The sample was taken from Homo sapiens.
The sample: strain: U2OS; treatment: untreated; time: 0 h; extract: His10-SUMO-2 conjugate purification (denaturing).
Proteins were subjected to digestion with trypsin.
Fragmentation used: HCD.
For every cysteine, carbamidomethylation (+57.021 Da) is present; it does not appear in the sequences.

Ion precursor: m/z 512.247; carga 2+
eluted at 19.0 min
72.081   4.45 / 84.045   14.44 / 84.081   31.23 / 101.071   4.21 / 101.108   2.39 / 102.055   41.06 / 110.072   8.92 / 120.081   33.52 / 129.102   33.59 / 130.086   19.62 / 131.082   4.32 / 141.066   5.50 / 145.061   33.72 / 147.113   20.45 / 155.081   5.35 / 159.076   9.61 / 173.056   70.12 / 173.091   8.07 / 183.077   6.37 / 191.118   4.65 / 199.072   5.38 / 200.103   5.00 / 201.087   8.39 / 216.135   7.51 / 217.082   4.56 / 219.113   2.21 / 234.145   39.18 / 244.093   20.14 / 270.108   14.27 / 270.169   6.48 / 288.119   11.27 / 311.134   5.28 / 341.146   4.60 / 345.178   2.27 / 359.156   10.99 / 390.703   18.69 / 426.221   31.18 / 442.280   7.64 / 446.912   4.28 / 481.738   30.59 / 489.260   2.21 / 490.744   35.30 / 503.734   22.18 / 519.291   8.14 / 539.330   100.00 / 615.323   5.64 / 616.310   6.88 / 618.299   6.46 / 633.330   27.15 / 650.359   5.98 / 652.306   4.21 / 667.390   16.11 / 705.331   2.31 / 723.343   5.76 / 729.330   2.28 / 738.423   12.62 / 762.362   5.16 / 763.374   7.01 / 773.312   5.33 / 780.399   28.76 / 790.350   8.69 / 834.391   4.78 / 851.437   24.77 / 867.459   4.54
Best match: [Carbamyl]-EAFNRESK
Match probability: 99%
Modified residues: carbamylation on the N-terminus
Theoretical neutral mass: 1022.4781 Da
Cleavages seen: 6 of 7
Protein: ATP-dependent RNA helicase DDX42 (DDX42, Q86XP3)
Protein positions: 888-895
Measured neutral mass: 1022.479 Da
Order not shown by the fragments: R5-E6
Fragment annotation:
| m/z | ion |
|---|---|
| 173.06 | b1 |
| 102.06 | imm E |
| 234.15 | y2 |
| 145.06 | a1 |
| 129.10 | y1-H2O |
| 120.08 | imm F |
| 84.08 | imm K-NH3 |
| 426.22 | y7²⁺ |
| 780.40 | y6 |
| 633.33 | y5 |
| 851.44 | y7 |
| 503.73 | parent-NH3²⁺ |
| 147.11 | y1 |
| 244.09 | b2 |
| 130.09 | y1-NH3 |
| 390.70 | y6²⁺ |
| 84.05 | imm E-H2O |
| 790.35 | b6 |
| 519.29 | y4 |
| 216.14 | y2-H2O |
| 763.37 | y6-NH3 |
| 616.31 | y5-NH3 |
| 615.32 | y5-H2O |
| 199.07 | int. ES-H2O |
| 191.12 | int. AF-CO |
| 217.08 | int. ES |
| 101.11 | imm K |
| 345.18 | y3-H2O |
| 489.26 | int. AFNR |
| 219.11 | int. AF |